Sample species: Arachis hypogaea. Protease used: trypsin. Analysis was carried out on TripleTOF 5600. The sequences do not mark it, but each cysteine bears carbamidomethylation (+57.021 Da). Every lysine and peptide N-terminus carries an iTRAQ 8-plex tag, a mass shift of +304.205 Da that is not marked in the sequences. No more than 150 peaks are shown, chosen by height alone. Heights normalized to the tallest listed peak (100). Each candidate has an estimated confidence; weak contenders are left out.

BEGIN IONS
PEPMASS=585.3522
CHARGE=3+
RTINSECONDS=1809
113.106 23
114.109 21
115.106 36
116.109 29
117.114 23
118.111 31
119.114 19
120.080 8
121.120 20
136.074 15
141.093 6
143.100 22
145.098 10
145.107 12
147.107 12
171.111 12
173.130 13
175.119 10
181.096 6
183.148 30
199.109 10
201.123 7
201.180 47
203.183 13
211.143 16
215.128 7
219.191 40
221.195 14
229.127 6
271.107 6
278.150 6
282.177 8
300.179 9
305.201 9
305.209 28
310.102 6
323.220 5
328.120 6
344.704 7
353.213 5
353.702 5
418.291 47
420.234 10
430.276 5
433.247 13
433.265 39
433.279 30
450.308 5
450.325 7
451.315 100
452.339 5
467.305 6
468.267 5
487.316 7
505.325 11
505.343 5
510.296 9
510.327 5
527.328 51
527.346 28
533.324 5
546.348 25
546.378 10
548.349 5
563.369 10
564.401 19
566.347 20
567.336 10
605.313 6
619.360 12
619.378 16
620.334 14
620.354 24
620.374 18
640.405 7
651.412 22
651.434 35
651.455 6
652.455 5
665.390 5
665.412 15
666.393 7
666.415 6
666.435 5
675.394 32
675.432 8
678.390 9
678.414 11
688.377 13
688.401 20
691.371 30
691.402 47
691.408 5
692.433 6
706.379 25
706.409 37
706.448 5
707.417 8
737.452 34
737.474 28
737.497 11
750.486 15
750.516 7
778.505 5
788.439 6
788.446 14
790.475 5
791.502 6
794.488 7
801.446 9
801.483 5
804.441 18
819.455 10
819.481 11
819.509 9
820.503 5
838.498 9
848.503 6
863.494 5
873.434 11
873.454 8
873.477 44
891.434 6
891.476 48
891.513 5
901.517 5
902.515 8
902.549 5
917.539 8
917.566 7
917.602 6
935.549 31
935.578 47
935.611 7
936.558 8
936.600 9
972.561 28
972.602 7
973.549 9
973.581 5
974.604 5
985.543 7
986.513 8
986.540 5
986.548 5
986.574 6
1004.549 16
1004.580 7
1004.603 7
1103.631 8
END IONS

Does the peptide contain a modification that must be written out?
No modification to report.

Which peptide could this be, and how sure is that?
LSNSLPTPIPIAAR
Estimated confidence: near certain

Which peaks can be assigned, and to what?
{"113.11": "tag reporter", "114.11": "tag reporter", "115.11": "tag reporter", "116.11": "tag reporter", "117.11": "tag reporter", "118.11": "tag reporter", "119.11": "tag reporter", "121.12": "tag reporter", "175.12": "y1", "229.13": "y2-NH3", "305.21": "cleaved tag", "418.29": "b1", "430.28": "y4", "487.32": "b2-H2O", "505.33": "b2", "510.30": "y5-NH3", "527.33": "y5", "619.38": "b3", "640.41": "y6", "688.40": "b4-H2O", "706.41": "b4", "707.42": "b4 isotope", "737.47": "y7", "801.48": "b5-H2O", "819.48": "b5", "838.50": "y8", "917.57": "y9-H2O", "935.58": "y9"}
Further peaks fit a co-eluting peptide: LSDAPLAIVDK (3+, m/z 584.02): y1 451.32, y2 566.35, b3 620.35, y3 665.41, b5 788.45, b7 972.56